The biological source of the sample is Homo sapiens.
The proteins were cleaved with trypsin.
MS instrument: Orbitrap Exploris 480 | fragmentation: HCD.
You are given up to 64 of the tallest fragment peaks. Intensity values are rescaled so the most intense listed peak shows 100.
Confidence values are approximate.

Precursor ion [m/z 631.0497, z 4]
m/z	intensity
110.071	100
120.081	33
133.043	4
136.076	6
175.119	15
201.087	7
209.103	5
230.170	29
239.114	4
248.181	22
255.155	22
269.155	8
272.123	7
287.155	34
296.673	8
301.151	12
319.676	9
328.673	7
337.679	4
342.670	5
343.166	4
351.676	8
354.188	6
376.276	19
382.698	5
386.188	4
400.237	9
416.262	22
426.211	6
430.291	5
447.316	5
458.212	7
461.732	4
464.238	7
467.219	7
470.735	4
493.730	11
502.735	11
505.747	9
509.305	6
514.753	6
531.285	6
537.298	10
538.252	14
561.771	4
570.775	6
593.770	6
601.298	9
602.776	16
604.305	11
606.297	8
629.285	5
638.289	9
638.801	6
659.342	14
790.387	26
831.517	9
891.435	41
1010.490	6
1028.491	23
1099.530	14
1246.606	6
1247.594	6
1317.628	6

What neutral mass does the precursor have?
With 1.00728 as the proton mass, (m/z − 1.00728) × 4 = 2520.170 Da.

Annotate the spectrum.
175.119 y1+ +R, 416.262 y3+ +LQ, 531.285 y4+ +D, 659.342 y5+ +Q, 790.387 y6+ +M, 891.435 y7+ +T, 1028.491 y8+ +H, 514.753 y8++, 1099.530 y9+ +A, 1246.606 y10+ +F, 1317.628 y11+ +A, 464.238 b2+ +[TMT6plex]-M[Oxidation]S, 601.298 b3+ +H, 301.151 b3++, 351.676 b4++ +T, 467.219 b7++ +SGS, 502.735 b8++ +A, 538.252 b9++ +A, 602.776 b10++ +E, 638.289 b11++ +A, 1010.490 y8-H2O+, 505.747 y8-H2O++, 400.237 b2-CH4SO+, 537.298 b3-CH4SO+, 342.670 b4-H2O++, 386.188 b5-H2O++, 458.212 b7-H2O++, 493.730 b8-H2O++, 593.770 b10-H2O++, 629.285 b11-H2O++, 201.087 int(AE), 209.103 int(AH), 239.114 int(HT), 272.123 int(AAE), 110.071 imm(H), 120.081 imm(F), 230.170 tag ion

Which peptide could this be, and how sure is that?
* [TMT6plex]-M[Oxidation]SHTSGSAAEAFAHTMQDLQR (very high, 99%)

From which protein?
Retinol-binding protein 3 (RBP3, P10745), residues 844 to 864.